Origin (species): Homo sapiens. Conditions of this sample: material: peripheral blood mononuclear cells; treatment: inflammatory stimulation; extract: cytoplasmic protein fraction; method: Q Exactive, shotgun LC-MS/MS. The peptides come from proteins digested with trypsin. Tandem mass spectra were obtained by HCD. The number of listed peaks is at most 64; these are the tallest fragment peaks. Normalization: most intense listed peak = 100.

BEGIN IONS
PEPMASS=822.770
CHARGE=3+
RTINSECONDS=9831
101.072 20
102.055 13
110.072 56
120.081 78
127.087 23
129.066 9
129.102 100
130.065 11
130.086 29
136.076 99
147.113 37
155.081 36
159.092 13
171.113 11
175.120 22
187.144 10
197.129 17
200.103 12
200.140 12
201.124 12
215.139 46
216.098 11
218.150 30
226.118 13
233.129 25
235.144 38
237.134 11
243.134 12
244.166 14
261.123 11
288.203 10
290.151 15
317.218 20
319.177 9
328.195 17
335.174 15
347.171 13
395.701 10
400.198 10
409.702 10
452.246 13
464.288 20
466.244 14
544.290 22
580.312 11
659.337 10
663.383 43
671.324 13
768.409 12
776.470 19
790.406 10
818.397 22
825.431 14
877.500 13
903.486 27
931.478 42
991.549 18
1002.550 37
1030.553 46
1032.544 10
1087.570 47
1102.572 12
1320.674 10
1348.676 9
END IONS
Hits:
#1 YVHDRFLVGPYQNTIGAAFVAK, near certain, 99%
Monoisotopic mass: 2465.2856 Da; Matched intensity: 83%; Bond coverage: 14 of 21; Protein match: Ras-related protein Rab-24 (RAB24, Q969Q5); Protein's organism: Homo sapiens
Interpreted peaks: 147.113 y1 | 218.150 y2 | 317.218 y3 | 464.288 y4 | 663.383 y7 | 776.470 y8 | 991.549 y10 | 768.409 y15++ | 1102.572 y20++ | 400.198 b3 | 671.324 b5 | 818.397 b6 | 409.702 b6++ | 931.478 b7 | 466.244 b7++ | 1030.553 b8 | 1087.570 b9 | 544.290 b9++ | 129.102 y1-H2O | 130.086 y1-NH3 | 200.140 y2-H2O | 201.124 y2-NH3 | 235.144 a2 | 790.406 a6 | 903.486 a7 | 1002.550 a8 | 127.087 internal GP-CO | 129.066 internal GA | 155.081 internal GP | 171.113 internal IG | 187.144 internal TI-CO | 197.129 internal TI-H2O | 200.103 internal GAA | 215.139 internal TI | 216.098 internal NT | 233.129 internal PY-CO | 237.134 internal VH | 261.123 internal PY | 290.151 internal AAF | 347.171 internal GAAF | 101.072 imm. Q | 110.072 imm. H | 120.081 imm. F | 136.076 imm. Y